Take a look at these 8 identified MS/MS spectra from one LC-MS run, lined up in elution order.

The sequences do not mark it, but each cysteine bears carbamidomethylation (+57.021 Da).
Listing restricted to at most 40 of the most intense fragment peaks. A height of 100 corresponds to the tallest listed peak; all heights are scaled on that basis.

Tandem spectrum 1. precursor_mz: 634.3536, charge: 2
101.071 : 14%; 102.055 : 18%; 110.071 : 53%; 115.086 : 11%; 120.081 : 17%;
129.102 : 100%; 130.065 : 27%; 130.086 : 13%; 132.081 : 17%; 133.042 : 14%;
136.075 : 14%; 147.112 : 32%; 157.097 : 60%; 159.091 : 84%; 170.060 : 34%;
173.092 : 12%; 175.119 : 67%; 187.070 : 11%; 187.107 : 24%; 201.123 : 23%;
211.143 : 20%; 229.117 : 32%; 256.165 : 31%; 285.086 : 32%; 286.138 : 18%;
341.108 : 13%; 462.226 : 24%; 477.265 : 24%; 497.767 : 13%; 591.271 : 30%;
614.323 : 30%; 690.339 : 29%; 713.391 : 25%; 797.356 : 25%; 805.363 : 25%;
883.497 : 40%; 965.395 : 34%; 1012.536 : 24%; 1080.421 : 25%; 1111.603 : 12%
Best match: GVVEGIVHTQTK
ID confidence: high, 99%
Mods: none; Precursor mass error: -0.4 ppm; Cleavages seen: 7 of 11; Protein: Phosphoglycerate dehydrogenase (PANT1444_LOCUS9812, A0A7S0ELT1)
Fragment annotation: 101.071 -> immonium Q | 102.055 -> immonium E | 110.071 -> immonium H | 129.102 -> a2 | 130.086 -> y1-NH3 | 147.112 -> y1 | 157.097 -> b2 | 256.165 -> b3 | 286.138 -> internal-VEG | 477.265 -> y4 | 497.767 -> y9-H2O(2+) | 614.323 -> y5 | 713.391 -> y6 | 883.497 -> y8 | 1012.536 -> y9 | 1111.603 -> y10

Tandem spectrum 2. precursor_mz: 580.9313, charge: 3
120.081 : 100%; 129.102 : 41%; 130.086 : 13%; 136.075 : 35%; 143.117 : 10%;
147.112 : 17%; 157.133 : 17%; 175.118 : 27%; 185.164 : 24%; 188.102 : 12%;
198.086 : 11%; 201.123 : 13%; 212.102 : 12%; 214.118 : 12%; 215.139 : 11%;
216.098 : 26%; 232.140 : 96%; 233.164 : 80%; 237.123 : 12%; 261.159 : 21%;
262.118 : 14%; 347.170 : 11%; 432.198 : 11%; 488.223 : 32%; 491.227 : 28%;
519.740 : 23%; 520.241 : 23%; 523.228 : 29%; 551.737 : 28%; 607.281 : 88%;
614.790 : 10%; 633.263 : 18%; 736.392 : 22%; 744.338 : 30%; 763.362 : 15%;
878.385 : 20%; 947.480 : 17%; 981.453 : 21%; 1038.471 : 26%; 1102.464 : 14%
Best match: IFNTYGPGM[+15.9949]HPYDGR
ID confidence: high, 99%
Mods: oxidation on M9; Precursor mass error: -0.3 ppm; Cleavages seen: 9 of 14; Protein: NAD-dependent epimerase/dehydratase domain-containing protein (PANT1444_LOCUS9660, A0A7S0EJQ0)
Fragment annotation: 120.081 -> immonium F | 136.075 -> immonium Y | 175.118 -> y1 | 188.102 -> internal-NT-CO | 198.086 -> internal-NT-H2O | 212.102 -> internal-GPG | 216.098 -> internal-NT | 232.140 -> y2 | 233.164 -> a2 | 261.159 -> b2 | 262.118 -> internal-FN | 347.170 -> y3 | 491.227 -> y9-CH4SO(2+) | 519.740 -> y10-CH4SO(2+) | 520.241 -> y10-CH4SO(2+)+i | 523.228 -> y9(2+) | 551.737 -> y10(2+) | 607.281 -> y5 | 633.263 -> y11(2+) | 744.338 -> y6 | 981.453 -> y9-CH4SO | 1038.471 -> y10-CH4SO | 1102.464 -> y10

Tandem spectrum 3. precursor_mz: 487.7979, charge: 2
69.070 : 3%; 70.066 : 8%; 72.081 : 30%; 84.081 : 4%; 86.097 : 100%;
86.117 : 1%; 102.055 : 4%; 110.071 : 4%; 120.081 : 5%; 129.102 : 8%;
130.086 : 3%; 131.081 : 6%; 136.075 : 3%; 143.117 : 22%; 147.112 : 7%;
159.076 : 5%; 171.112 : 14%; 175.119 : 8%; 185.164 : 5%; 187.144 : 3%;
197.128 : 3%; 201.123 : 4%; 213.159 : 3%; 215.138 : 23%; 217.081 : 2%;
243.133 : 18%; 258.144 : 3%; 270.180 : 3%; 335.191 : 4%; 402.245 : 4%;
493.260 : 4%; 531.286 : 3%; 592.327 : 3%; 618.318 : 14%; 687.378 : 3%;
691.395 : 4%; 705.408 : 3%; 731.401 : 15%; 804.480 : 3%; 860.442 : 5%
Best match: AVIGSLVTSK
ID confidence: fairly high, 90%
Mods: none; Precursor mass error: +0.5 ppm; Cleavages seen: 4 of 9; Protein: Ycf39 (ycf39, G9FI43)
Fragment annotation: 72.081 -> immonium V | 84.081 -> immonium K-NH3 | 86.097 -> immonium L/I | 129.102 -> y1-H2O | 130.086 -> y1-NH3 | 143.117 -> a2 | 147.112 -> y1 | 171.112 -> b2 | 185.164 -> internal-VI-CO | 201.123 -> internal-SL | 213.159 -> internal-VI | 258.144 -> internal-IGS | 270.180 -> internal-VIG | 335.191 -> y3 | 691.395 -> y7 | 804.480 -> y8
Another precursor seems to contribute: IEISELNR, 2+, precursor 487.27. Ions: 175.119 -> y1 | 243.133 -> b2 | 402.245 -> y3 | 531.286 -> y4 | 618.318 -> y5 | 731.401 -> y6 | 860.442 -> y7

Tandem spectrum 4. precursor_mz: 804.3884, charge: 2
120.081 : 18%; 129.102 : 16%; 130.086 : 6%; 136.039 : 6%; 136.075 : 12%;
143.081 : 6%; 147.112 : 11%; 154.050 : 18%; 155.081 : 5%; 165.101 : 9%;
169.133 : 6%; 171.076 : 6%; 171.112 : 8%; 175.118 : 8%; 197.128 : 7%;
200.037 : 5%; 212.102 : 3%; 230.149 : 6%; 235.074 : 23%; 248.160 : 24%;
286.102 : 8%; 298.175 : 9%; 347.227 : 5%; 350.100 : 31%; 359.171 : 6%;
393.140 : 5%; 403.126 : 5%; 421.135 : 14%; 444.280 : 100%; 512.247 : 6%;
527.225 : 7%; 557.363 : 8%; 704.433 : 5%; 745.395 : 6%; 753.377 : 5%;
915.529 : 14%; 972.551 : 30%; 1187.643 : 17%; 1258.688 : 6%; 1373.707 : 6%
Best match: SM[+15.9949]DASQGPNFLPVTK
ID confidence: high, 99%
Mods: oxidation on M2; Precursor mass error: -2.4 ppm; Cleavages seen: 11 of 14; Protein: GST N-terminal domain-containing protein (PANT1444_LOCUS16821, A0A7S0HRT5)
Fragment annotation: 120.081 -> immonium F | 129.102 -> y1-H2O | 130.086 -> y1-NH3 | 147.112 -> y1 | 155.081 -> internal-GP | 169.133 -> internal-PV-CO | 171.076 -> b2-CH4SO | 197.128 -> internal-PV | 212.102 -> internal-PN | 230.149 -> y2-H2O | 235.074 -> b2 | 248.160 -> y2 | 286.102 -> b3-CH4SO | 298.175 -> internal-PVT | 347.227 -> y3 | 350.100 -> b3 | 359.171 -> internal-PNF | 393.140 -> a4 | 403.126 -> b4-H2O | 421.135 -> b4 | 444.280 -> y4 | 557.363 -> y5 | 704.433 -> y6 | 915.529 -> y8 | 972.551 -> y9 | 1187.643 -> y11 | 1258.688 -> y12 | 1373.707 -> y13

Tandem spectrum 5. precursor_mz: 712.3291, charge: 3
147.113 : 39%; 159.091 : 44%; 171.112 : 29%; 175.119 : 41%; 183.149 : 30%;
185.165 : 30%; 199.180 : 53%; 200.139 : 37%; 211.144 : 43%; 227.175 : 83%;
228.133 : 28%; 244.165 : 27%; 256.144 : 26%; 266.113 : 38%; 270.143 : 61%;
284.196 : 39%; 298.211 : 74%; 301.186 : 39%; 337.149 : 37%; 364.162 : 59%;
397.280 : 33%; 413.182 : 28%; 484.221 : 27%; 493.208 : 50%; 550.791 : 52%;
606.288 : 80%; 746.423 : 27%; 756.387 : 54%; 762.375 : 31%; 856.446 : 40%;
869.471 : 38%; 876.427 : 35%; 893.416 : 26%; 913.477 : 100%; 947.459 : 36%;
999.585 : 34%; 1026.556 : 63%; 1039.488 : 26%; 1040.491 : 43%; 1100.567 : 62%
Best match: QGPAFM[+15.9949]QPWEANGVIECGK
ID confidence: fairly high, 90%
Mods: oxidation on M6; Precursor mass error: +2.0 ppm; Cleavages seen: 7 of 18; Protein: 4-hydroxy-4-methyl-2-oxoglutarate aldolase (PANT1444_LOCUS11995, A0A7S0EUQ9)
Fragment annotation: 147.113 -> y1 | 159.091 -> immonium W | 266.113 -> b3-NH3 | 337.149 -> b4-NH3 | 364.162 -> y3 | 413.182 -> internal-PWE | 484.221 -> b5-NH3 | 493.208 -> y4 | 606.288 -> y5 | 762.375 -> y7 | 876.427 -> y8 | 947.459 -> y9

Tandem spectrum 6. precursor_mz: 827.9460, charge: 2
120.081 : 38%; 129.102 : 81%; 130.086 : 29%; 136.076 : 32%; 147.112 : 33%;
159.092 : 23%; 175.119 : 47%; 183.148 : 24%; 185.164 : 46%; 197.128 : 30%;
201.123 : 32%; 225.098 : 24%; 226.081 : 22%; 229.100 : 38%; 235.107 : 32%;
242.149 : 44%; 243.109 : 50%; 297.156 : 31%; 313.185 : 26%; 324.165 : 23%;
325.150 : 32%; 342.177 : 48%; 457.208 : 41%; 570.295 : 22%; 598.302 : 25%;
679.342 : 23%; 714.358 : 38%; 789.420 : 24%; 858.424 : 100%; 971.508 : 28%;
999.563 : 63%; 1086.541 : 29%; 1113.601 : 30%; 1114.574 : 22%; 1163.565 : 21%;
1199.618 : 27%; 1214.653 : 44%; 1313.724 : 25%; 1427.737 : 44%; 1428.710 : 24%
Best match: KVPMIDLPLGATEDR
ID confidence: fairly high, 90%
Mods: none; Precursor mass error: +0.9 ppm; Cleavages seen: 6 of 14; Protein: Mg-protoporphyrin IX chelatase (chlI, G9FIB3)
Fragment annotation: 175.119 -> y1 | 242.149 -> internal-LGA | 457.208 -> internal-PMID | 570.295 -> internal-PMIDL | 714.358 -> y13(2+) | 858.424 -> y8 | 971.508 -> y9 | 1086.541 -> y10 | 1199.618 -> y11

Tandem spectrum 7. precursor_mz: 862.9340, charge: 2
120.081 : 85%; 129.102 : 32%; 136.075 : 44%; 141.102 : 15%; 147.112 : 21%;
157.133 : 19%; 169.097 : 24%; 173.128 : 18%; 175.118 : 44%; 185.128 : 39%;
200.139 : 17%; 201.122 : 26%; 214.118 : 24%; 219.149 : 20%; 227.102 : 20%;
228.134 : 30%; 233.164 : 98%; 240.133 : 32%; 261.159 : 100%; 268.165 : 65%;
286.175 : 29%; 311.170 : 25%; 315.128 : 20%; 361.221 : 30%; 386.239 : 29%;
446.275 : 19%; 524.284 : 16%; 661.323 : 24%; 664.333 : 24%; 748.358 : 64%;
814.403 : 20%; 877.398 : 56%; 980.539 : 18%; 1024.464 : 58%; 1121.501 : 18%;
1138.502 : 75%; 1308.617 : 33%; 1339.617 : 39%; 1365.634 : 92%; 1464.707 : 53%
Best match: IFVGGLNFESGQDSVR
ID confidence: high, 99%
Mods: none; Precursor mass error: +0.3 ppm; Cleavages seen: 10 of 15; Protein: RRM domain-containing protein (PANT1444_LOCUS9432, A0A7S0EJ27)
Fragment annotation: 120.081 -> immonium F | 175.118 -> y1 | 200.139 -> internal-LN-CO | 214.118 -> internal-VGG | 228.134 -> internal-LN | 233.164 -> a2 | 261.159 -> b2 | 361.221 -> y3 | 661.323 -> y6 | 748.358 -> y7 | 877.398 -> y8 | 1024.464 -> y9 | 1138.502 -> y10 | 1308.617 -> y12 | 1365.634 -> y13 | 1464.707 -> y14

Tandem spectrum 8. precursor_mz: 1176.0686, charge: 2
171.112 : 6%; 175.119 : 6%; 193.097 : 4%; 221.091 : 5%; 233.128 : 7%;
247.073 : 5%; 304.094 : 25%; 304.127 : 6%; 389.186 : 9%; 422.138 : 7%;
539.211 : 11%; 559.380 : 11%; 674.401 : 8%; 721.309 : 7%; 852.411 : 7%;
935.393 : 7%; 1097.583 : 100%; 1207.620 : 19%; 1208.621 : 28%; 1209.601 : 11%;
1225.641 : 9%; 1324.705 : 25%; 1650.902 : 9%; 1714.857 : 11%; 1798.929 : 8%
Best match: MDGIGYSGM[+15.9949]VVQPYYDSLLVK
ID confidence: fairly high, 90%
Mods: oxidation on M9; Precursor mass error: +0.1 ppm; Cleavages seen: 8 of 20; Protein: Pyruvate carboxylase (PANT1444_LOCUS3709, A0A7S0HFK9)
Fragment annotation: 171.112 -> internal-GI | 193.097 -> internal-GY-CO | 221.091 -> internal-GY | 247.073 -> b2 | 304.094 -> b3 | 539.211 -> internal-PYYD | 559.380 -> y5 | 674.401 -> y6 | 1097.583 -> y9 | 1207.620 -> y10-H2O | 1208.621 -> y10-NH3 | 1225.641 -> y10 | 1324.705 -> y11 | 1714.857 -> y15

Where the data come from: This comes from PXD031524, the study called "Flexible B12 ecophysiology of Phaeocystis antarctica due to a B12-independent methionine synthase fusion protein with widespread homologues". Species of origin: Phaeocystis antarctica. The study examines how the Antarctic haptophyte Phaeocystis antarctica responds to a matrix of iron and vitamin B12 conditions, testing whether it requires B12. Cultures were analysed by label-free shotgun proteomics with proteogenomics, which detected a B12-independent methionine synthase fusion protein (MetE-fusion). The proteins had been digested by trypsin. Source instrument: Q Exactive.